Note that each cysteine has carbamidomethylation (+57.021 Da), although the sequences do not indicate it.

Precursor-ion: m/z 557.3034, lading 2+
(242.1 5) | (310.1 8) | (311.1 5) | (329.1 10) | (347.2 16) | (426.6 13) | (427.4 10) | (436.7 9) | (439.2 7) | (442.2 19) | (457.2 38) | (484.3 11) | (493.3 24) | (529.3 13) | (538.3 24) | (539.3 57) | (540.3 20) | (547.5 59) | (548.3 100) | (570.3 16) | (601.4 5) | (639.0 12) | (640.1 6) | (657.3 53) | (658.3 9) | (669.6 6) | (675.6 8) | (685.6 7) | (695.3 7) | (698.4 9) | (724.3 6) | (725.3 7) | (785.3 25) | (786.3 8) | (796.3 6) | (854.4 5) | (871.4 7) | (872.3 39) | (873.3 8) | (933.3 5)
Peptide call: AGLSQSLFER[Label:13C(6)]
Confidence: near certain
Alternatives: none
PTMs: a heavy SILAC label on R10
Formula: C42[13C]6H78N14O16
Monoisotopic mass: 1112.5922 Da
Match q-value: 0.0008
Source protein: Regulator of nonsense transcripts 1 (UPF1, Q92900)
Species: Homo sapiens
Observed mass: 1112.592 Da
Order not shown by the fragments: A1-G2, L7-F8
Fragment ions:
y2 310.1
y4 570.3
y5 657.3
y6 785.3
y7 872.3
y7 2+ 436.7
y8 2+ 493.3
b3 242.1
b4 329.1
b9 933.3
y7-H2O 854.4
y8-H2O 2+ 484.3
y3 or b5 457.2
parent-H2O 2+ 548.3
y5 isotope 658.3
y7 isotope 873.3

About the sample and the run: The specimen is from Homo sapiens. Experimental condition: strain: 293T; material: cell lysate; extract: streptavidin affinity purification. Peptides were produced with trypsin as the protease. The data come from LTQ Orbitrap Velos. Fragment tolerance: 0.5 m/z.